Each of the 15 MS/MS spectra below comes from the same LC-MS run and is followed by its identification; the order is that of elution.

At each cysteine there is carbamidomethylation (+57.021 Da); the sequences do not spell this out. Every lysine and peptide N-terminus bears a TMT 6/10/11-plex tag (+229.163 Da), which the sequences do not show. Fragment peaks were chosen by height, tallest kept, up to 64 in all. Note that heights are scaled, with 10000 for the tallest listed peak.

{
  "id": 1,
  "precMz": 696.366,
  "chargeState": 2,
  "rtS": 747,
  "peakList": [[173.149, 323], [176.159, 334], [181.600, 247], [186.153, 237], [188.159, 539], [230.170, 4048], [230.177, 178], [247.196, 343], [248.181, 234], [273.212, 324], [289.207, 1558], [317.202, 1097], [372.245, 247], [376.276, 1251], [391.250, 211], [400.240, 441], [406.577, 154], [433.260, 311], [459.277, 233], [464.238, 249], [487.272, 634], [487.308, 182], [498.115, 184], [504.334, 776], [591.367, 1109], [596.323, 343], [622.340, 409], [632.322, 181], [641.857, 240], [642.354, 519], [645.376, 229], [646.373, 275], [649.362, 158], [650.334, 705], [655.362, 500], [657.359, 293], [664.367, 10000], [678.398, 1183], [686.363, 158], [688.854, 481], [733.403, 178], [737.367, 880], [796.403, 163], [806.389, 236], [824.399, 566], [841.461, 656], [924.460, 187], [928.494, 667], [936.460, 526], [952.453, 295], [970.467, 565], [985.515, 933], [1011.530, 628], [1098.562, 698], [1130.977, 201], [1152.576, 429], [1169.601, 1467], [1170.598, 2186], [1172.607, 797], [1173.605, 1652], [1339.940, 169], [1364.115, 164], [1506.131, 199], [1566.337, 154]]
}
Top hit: SM[Oxidation]SYSSQK (near certain, 99%)
Matched intensity: 59%; Protein's organism: Rattus norvegicus; Measured neutral mass: 1390.717 Da
Fragment assignments:
mz,ion
664.367,prec-CH4SO^2
230.170,tag ion
289.207,a1
376.276,y1
678.398,y4
591.367,y3
317.202,b1
737.367,b5-CH4SO
504.334,y2
650.334,b4-CH4SO
928.494,y6
841.461,y5
487.272,b3-CH4SO
1011.530,y7-CH4SO
824.399,b6-CH4SO
400.240,b2-CH4SO
952.453,b7-CH4SO
464.238,b2
487.308,y2-NH3

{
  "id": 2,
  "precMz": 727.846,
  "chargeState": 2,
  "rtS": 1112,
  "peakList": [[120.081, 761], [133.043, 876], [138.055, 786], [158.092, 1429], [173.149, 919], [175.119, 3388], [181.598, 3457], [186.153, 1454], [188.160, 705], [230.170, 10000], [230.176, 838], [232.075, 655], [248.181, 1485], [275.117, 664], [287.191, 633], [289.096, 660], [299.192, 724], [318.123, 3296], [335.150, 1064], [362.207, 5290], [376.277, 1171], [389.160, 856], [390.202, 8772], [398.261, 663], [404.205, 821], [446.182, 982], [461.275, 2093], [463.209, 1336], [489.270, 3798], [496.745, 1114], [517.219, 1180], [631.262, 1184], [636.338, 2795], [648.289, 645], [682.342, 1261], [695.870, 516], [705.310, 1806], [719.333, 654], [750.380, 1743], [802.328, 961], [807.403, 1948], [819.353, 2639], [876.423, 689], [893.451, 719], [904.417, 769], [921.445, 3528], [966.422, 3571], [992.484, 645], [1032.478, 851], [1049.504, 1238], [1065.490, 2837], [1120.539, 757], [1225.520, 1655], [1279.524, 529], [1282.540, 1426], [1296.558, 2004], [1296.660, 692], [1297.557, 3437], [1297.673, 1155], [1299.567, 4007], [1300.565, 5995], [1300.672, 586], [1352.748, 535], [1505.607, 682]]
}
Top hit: CVFNGNAGACR (near certain, 99%)
Matched intensity: 65%; Measured neutral mass: 1453.677 Da
Fragment assignments:
mz,ion
230.170,tag ion
390.202,b1
362.207,a1
489.270,b2
966.422,y9
921.445,b6
175.119,y1
318.123,y2-NH3
1065.490,y10
636.338,b3
819.353,y8
461.275,a2
807.403,b5
705.310,y7
750.380,b4
158.092,y1-NH3
463.209,y4
1049.504,b8
631.262,y6-NH3
517.219,y5-NH3
335.150,y2
446.182,y4-NH3
802.328,y8-NH3
133.043,immonium C(cam)
389.160,y3-NH3
1032.478,b8-NH3
904.417,b6-NH3
120.081,immonium F
1120.539,b9
893.451,a6
289.096,int GAC
232.075,int AC
719.333,prec-NH3^2
648.289,y6
992.484,b7

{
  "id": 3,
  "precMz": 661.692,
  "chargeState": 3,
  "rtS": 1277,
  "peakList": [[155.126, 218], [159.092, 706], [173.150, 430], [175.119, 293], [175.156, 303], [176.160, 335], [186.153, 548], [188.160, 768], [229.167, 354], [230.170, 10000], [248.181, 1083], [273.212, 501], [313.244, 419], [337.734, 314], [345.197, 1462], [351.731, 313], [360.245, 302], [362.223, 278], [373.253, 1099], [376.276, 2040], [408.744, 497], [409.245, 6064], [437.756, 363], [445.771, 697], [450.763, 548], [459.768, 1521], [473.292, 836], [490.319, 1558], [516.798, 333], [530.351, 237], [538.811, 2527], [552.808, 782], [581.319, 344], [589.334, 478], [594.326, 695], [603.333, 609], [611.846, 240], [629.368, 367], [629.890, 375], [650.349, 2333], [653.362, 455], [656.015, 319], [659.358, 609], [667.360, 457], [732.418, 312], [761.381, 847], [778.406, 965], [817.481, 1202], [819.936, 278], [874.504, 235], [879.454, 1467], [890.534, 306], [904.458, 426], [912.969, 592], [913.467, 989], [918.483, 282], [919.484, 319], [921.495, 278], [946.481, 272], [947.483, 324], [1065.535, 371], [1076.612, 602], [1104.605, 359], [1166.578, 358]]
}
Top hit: DKDTWTQCNK (near certain, 99%)
Matched intensity: 66%; Measured neutral mass: 1982.054 Da
Fragment assignments:
mz,ion
230.170,tag ion
409.245,b3^2
650.349,y3
376.276,y1
490.319,y2
459.768,b4^2
879.454,y5
345.197,b1
817.481,b3
778.406,y4
761.381,y4-NH3
473.292,y2-NH3
552.808,b5^2
159.092,immonium W
594.326,b6-H2O^2
603.333,b6^2
1076.612,a5
450.763,b4-H2O^2
667.360,b7^2
1065.535,y6
1104.605,b5
1166.578,y7
656.015,prec-NH3^3
351.731,b2^2
819.936,y9^2

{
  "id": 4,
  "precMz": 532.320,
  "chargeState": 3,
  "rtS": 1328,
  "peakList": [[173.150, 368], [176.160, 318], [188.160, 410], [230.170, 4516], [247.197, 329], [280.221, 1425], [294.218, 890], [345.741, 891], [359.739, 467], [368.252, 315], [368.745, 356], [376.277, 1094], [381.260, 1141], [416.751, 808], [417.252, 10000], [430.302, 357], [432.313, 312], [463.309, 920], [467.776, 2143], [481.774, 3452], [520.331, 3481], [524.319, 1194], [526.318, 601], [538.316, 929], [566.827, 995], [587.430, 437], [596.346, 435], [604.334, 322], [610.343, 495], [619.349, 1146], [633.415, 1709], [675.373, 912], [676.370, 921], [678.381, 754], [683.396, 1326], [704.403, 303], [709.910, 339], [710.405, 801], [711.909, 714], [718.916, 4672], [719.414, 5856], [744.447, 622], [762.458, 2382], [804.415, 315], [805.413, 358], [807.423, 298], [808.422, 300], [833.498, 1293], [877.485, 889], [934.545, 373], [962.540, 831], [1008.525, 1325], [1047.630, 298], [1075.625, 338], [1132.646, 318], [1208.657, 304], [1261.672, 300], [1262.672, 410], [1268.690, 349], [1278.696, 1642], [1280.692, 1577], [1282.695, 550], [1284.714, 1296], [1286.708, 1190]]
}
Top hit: KMDELGSK (near certain, 99%)
Matched intensity: 51%; Measured neutral mass: 1593.938 Da
Fragment assignments:
mz,ion
417.252,b3^2
230.170,tag ion
520.331,y3
481.774,b4^2
762.458,y5
633.415,y4
1008.525,y7
833.498,b3
376.277,y1
566.827,b6^2
538.316,b5^2
463.309,y2
294.218,b1^2
877.485,y6
962.540,b4
744.447,y5-H2O
526.318,prec-H2O^3
610.343,b7^2
359.739,b2^2
587.430,b1
934.545,a4
1075.625,b5
1132.646,b6
1047.630,a5

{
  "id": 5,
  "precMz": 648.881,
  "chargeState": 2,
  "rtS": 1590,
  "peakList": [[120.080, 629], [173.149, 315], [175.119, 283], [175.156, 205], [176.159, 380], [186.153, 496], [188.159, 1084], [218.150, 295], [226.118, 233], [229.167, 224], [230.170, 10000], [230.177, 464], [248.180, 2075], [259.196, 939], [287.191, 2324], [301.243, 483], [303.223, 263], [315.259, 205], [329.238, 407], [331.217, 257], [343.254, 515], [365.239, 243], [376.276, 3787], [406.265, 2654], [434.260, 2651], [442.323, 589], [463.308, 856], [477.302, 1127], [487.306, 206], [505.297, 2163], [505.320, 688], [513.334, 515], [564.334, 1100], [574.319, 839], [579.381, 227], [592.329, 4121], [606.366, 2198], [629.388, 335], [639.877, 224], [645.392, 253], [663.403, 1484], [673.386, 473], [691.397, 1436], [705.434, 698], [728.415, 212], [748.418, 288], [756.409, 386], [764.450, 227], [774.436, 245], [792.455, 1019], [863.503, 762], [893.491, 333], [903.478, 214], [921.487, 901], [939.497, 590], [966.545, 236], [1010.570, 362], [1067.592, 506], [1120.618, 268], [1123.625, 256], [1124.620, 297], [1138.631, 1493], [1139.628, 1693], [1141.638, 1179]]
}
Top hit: GFASVTEK (near certain, 99%)
Matched intensity: 68%; Measured neutral mass: 1295.747 Da
Fragment assignments:
mz,ion
230.170,tag ion
592.329,b4
376.276,y1
406.265,a2
434.260,b2
287.191,b1
606.366,y3
505.297,b3
663.403,a5
691.397,b5
477.302,a3
564.334,a4
259.196,a1
921.487,b7
574.319,b4-H2O
863.503,y6
705.434,y4
505.320,y2
120.080,immonium F
673.386,b5-H2O
1010.570,y7
893.491,a7
774.436,b6-H2O
639.877,prec-H2O^2
903.478,b7-H2O
487.306,y2-H2O

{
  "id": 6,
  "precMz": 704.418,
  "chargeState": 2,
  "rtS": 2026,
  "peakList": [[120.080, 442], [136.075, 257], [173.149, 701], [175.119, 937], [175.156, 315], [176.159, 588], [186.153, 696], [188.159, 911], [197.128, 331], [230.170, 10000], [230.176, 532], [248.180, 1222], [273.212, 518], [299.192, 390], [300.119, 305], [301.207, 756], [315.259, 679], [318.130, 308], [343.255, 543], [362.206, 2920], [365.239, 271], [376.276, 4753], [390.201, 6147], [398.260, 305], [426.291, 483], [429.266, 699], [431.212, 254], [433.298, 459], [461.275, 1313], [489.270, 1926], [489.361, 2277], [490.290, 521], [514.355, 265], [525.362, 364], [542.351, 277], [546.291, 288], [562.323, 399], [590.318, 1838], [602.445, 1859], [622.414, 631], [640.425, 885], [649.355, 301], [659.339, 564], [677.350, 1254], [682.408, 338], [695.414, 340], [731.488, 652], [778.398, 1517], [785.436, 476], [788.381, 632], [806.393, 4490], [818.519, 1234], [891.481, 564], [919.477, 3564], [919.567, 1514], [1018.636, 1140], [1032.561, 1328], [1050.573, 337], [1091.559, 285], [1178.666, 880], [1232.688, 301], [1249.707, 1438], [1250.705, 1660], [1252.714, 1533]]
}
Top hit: CVTSELLK (near certain, 99%)
Matched intensity: 70%; Protein's organism: Rattus norvegicus; Measured neutral mass: 1406.821 Da
Fragment assignments:
mz,ion
230.170,tag ion
390.201,b1
376.276,y1
806.393,b5
919.477,b6
362.206,a1
489.361,y2
489.270,b2
602.445,y3
590.318,b3
778.398,a5
919.567,y6
1032.561,b7
461.275,a2
677.350,b4
818.519,y5
1018.636,y7
731.488,y4
788.381,b5-H2O
891.481,a6
659.339,b4-H2O
562.323,a3
695.414,prec-H2O^2
318.130,int TSE
300.119,int TSE-H2O
649.355,a4
431.212,int TSEL

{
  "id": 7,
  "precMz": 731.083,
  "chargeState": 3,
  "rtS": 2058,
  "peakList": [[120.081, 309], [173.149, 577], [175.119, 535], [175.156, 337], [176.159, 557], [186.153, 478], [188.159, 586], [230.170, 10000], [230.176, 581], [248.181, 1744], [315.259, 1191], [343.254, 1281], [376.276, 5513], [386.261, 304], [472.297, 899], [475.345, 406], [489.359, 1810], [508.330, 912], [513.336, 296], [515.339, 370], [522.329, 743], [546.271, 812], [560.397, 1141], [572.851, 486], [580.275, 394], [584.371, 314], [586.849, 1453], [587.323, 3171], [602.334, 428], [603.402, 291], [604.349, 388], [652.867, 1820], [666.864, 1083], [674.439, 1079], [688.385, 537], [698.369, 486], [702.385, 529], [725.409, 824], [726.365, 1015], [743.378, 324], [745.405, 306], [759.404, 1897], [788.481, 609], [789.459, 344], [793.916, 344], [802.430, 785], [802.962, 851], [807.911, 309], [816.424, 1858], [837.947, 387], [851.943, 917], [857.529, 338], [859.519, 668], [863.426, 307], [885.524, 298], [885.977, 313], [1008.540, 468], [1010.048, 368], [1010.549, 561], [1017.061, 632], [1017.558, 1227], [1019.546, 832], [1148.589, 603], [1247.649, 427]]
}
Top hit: LEDKVECANNALK (near certain, 99%)
Matched intensity: 65%; Protein's organism: Rattus norvegicus; Measured neutral mass: 2190.227 Da
Fragment assignments:
mz,ion
230.170,tag ion
376.276,y1
587.323,b3
759.404,b9^2
816.424,b10^2
489.359,y2
586.849,b6^2
343.254,b1
315.259,a1
560.397,y3
666.864,b7^2
674.439,y4
851.943,b11^2
472.297,b2
802.962,y10^2
1019.546,y7
725.409,prec-NH3^3
522.329,b5^2
859.519,y6
788.481,y5
1148.589,y8
702.385,b8^2
602.334,int EDK
1247.649,y9
807.911,b10-NH3^2

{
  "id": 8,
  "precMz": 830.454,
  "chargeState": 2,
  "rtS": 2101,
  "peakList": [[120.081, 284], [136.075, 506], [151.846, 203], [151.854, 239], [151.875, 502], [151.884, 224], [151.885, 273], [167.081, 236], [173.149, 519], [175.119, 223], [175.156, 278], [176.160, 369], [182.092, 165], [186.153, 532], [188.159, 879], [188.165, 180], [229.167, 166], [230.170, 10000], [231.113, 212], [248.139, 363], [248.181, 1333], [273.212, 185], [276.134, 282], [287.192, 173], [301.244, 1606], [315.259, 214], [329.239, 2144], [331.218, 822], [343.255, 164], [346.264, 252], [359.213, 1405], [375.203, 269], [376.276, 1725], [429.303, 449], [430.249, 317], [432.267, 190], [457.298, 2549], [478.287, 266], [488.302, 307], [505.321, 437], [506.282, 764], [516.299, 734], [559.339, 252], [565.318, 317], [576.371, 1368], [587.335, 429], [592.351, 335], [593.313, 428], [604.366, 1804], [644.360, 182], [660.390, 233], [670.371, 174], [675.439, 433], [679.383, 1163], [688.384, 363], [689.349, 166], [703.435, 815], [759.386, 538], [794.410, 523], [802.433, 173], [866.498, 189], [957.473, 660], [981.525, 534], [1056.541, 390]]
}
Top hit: VQFVYDSSEK (near certain, 99%)
Matched intensity: 66%; Protein's organism: Rattus norvegicus; Measured neutral mass: 1658.893 Da
Fragment assignments:
mz,ion
230.170,tag ion
457.298,b2
329.239,b1
604.366,b3
376.276,y1
301.244,a1
576.371,a3
679.383,y4
703.435,b4
957.473,y6
981.525,b6
794.410,y5
136.075,immonium Y
429.303,a2
505.321,y2
675.439,a4
587.335,b3-NH3
1056.541,y7
248.139,int QF-CO
592.351,y3
120.081,immonium F
276.134,int QF
375.203,int QFV
866.498,b5

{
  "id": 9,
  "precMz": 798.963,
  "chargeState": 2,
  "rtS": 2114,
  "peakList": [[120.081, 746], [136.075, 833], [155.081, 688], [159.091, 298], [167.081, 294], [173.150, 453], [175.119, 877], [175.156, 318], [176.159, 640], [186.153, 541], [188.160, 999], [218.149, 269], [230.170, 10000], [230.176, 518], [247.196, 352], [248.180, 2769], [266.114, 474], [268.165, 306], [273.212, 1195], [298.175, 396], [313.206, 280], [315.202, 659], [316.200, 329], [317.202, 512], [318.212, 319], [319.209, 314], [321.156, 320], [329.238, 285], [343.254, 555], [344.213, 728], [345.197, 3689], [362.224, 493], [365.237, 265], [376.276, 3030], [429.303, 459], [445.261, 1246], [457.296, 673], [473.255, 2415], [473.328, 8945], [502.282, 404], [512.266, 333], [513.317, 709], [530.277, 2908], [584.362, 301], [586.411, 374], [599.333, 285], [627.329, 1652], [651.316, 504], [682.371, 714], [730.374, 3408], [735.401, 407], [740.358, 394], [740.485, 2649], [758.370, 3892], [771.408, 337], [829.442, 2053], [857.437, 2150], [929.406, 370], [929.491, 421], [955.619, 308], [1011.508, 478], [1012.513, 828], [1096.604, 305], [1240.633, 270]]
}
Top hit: DQGPMVPGLPK (near certain, 99%)
Matched intensity: 69%; Protein's organism: Rattus norvegicus; Measured neutral mass: 1595.911 Da
Fragment assignments:
mz,ion
230.170,tag ion
473.328,y2
758.370,b5
345.197,b1
730.374,a5
376.276,y1
530.277,b3
740.485,y5
473.255,b2
857.437,b6
829.442,a6
627.329,b4
445.261,a2
155.081,int GP
317.202,a1
1011.508,b8
502.282,a3
740.358,b5-H2O
586.411,y3
512.266,b3-H2O
268.165,int PGL
599.333,a4

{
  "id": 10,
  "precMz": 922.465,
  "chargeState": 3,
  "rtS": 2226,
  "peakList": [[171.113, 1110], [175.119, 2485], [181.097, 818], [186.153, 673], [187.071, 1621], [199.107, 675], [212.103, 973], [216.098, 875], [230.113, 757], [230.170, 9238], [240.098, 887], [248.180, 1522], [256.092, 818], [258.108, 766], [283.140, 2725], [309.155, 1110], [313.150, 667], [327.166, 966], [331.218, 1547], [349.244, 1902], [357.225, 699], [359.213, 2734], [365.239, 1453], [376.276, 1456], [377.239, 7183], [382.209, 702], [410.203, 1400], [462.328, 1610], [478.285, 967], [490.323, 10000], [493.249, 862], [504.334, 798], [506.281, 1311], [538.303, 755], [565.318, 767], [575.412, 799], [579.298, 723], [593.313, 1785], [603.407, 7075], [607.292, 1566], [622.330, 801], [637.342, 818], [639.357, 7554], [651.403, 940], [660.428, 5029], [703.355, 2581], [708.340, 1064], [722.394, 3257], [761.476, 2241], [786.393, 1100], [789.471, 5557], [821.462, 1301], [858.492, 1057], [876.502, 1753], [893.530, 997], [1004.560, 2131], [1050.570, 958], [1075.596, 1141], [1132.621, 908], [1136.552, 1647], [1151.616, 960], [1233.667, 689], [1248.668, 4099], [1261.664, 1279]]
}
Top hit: FIIGESQAGEQPTQTVM[Oxidation]PGQVM[Oxidation]R (near certain, 99%)
Matched intensity: 69%; Protein's organism: Rattus norvegicus; Measured neutral mass: 2764.373 Da
Fragment assignments:
mz,ion
490.323,b2
230.170,tag ion
639.357,y6-CH4SO
377.239,b1
603.407,b3
789.471,b5
660.428,b4
283.140,int PGQ
703.355,y6
175.119,y1
761.476,a5
1004.560,b7
349.244,a1
876.502,b6
187.071,int GE
462.328,a2
1261.664,b10
1075.596,b8
171.113,int IG
309.155,int QPT-H2O
786.393,y7-CH4SO
858.492,b6-H2O
212.103,int TQ-H2O
327.166,int QPT
1132.621,b9
240.098,int EQ-H2O
216.098,int SQ
181.097,int PT-H2O
575.412,a3
258.108,int EQ
230.113,int TQ
382.209,int PGQV
357.225,y3-CH4SO
1233.667,a10
199.107,int PT

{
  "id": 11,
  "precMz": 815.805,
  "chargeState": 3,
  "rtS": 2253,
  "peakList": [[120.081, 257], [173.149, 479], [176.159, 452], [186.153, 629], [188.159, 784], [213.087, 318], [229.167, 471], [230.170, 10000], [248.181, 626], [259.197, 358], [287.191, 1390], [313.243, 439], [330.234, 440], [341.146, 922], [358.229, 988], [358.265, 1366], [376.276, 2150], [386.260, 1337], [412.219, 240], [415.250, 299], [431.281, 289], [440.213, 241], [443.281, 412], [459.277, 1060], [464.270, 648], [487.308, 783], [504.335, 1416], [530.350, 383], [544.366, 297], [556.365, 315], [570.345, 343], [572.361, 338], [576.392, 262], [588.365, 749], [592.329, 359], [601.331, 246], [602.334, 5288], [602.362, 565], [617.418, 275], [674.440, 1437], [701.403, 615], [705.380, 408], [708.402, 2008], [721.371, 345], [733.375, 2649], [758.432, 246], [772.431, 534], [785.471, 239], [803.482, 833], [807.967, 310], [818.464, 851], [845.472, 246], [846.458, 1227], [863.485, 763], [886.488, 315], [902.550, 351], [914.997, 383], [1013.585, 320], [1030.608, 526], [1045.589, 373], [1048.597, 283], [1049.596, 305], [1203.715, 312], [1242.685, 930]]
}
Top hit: GVTDMIKPDQVEGIQK (near certain, 99%)
Matched intensity: 73%; Protein's organism: Rattus norvegicus; Measured neutral mass: 2444.393 Da
Fragment assignments:
mz,ion
230.170,tag ion
602.334,b4
733.375,b5
376.276,y1
708.402,b9^2
674.440,y4
504.335,y2
287.191,b1
358.265,a2
386.260,b2
846.458,b6
1242.685,y9
341.146,int PDQ
818.464,a6
803.482,y5
487.308,b3
602.362,b7^2
772.431,b10^2
1030.608,y7
705.380,a5
914.997,b13^2
259.197,a1
902.550,y6
570.345,int KPD
1013.585,y7-NH3
213.087,int PD
886.488,b12^2
1203.715,b7
617.418,y3
440.213,int PDQV
785.471,y5-H2O

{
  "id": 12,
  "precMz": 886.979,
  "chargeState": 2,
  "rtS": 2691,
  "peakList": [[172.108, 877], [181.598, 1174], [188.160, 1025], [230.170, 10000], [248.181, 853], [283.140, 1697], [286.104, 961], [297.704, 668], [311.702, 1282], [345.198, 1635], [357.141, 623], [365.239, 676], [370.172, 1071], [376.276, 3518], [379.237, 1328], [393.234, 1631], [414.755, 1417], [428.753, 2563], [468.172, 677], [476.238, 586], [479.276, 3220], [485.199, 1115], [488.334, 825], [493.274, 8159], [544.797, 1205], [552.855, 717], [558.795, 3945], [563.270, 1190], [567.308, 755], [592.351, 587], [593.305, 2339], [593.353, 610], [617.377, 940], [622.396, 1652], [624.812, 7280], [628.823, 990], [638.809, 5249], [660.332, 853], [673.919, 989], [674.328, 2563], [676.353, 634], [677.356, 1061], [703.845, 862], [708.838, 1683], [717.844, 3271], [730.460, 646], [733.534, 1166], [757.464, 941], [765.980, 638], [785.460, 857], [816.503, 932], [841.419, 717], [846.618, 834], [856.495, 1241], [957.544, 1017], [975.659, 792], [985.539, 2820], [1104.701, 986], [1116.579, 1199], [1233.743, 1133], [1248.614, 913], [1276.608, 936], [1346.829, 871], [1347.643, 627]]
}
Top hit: DMSLYASLASEK (very likely, 90%)
Matched intensity: 17%; Protein's organism: Rattus norvegicus; Measured neutral mass: 1771.943 Da
Fragment assignments:
mz,ion
230.170,tag ion
376.276,y1
345.198,b1
563.270,b3
676.353,b4
592.351,y3
476.238,b2

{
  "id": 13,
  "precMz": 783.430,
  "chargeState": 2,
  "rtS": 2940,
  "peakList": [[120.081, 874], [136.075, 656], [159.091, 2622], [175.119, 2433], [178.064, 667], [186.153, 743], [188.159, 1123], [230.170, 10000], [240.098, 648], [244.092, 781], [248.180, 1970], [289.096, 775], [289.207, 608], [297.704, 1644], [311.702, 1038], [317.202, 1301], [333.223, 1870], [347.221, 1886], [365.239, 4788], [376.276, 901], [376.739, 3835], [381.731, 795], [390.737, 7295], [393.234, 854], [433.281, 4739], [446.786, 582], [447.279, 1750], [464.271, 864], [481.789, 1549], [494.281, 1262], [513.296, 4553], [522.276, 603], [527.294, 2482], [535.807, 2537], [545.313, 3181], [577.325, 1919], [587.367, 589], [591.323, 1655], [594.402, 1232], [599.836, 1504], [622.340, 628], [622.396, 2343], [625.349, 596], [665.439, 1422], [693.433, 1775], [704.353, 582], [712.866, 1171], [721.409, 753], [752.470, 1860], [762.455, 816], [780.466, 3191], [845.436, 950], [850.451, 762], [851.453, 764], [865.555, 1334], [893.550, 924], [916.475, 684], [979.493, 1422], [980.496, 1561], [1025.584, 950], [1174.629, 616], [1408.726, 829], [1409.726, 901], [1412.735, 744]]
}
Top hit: YTLNEEWLLR (near certain, 99%)
Matched intensity: 26%; Measured neutral mass: 1564.845 Da
Fragment assignments:
mz,ion
230.170,tag ion
365.239,a1
159.091,immonium W
175.119,y1
980.496,b6 13C
979.493,b6
494.281,b2
393.234,b1
851.453,b5 13C
850.451,b5
721.409,b4
136.075,immonium Y
587.367,y4

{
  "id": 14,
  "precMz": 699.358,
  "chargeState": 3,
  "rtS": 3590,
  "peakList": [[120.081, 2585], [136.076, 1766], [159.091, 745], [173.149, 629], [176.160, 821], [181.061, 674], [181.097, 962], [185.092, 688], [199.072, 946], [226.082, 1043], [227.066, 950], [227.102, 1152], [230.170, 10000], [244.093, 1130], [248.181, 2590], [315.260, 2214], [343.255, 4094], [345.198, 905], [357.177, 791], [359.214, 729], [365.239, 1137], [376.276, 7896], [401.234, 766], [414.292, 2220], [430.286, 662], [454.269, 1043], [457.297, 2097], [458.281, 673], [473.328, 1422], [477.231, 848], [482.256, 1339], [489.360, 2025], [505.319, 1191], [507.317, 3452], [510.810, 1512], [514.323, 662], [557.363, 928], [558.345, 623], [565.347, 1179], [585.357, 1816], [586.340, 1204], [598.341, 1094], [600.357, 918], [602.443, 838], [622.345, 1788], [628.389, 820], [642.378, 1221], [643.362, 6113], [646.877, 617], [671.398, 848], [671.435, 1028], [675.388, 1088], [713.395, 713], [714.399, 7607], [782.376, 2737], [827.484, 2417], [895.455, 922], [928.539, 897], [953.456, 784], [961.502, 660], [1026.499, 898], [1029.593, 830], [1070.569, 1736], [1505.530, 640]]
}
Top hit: IANDAIQDMLCDMK (near certain, 99%)
Matched intensity: 52%; Protein's organism: Rattus norvegicus; Measured neutral mass: 2095.052 Da
Fragment assignments:
mz,ion
230.170,tag ion
376.276,y1
714.399,b5
643.362,b4
343.255,b1
507.317,y2
782.376,y4
827.484,b6
414.292,b2
315.260,a1
622.345,y3
1070.569,b8
244.093,int QD
895.455,y5
1026.499,y6
357.177,int IQD

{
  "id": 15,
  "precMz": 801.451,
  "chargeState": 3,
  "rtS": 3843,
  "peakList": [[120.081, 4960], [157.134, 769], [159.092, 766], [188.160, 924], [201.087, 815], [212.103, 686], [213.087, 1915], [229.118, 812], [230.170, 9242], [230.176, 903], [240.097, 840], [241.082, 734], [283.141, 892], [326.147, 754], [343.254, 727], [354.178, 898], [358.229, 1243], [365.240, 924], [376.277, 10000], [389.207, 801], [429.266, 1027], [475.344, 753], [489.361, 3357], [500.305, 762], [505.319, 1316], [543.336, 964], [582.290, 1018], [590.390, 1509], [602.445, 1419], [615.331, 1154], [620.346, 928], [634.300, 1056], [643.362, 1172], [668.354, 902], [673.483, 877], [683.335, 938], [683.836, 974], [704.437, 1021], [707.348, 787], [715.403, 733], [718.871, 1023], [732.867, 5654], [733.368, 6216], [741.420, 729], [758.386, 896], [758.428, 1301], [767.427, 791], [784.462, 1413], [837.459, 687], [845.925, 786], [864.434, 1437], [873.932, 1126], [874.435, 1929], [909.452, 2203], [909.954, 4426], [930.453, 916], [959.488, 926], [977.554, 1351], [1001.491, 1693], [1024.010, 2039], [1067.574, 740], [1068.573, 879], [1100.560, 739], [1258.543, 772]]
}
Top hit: QQEWEAVVLIPFIDEK (near certain, 99%)
Matched intensity: 33%; Protein's organism: Rattus norvegicus; Measured neutral mass: 2401.331 Da
Fragment assignments:
mz,ion
376.277,y1
230.170,tag ion
120.081,immonium F
1001.491,b6
977.554,y6
505.319,y2
358.229,b1
615.331,b3
620.346,y3
930.453,b5
159.092,immonium W
1100.560,b7

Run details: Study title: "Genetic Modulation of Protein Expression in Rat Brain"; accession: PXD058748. The sample is from Rattus norvegicus. Sample details: material: whole brain. Proteolytic enzyme: trypsin. Instrument: Orbitrap Fusion; fragmentation: HCD.